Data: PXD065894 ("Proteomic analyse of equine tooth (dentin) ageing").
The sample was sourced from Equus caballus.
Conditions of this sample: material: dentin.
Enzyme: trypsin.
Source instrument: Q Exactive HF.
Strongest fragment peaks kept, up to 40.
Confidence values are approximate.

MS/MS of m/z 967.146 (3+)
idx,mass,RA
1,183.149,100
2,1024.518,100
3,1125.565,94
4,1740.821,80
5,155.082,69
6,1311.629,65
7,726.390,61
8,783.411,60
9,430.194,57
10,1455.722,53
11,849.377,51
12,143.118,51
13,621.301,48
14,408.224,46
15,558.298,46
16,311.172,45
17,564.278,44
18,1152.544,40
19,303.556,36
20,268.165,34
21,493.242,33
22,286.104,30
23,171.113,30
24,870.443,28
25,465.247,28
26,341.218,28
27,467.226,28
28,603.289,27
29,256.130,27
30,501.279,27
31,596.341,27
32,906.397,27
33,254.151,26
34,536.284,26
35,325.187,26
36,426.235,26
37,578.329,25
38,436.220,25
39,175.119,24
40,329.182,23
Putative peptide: unassigned
Observed mass: 2898.416 Da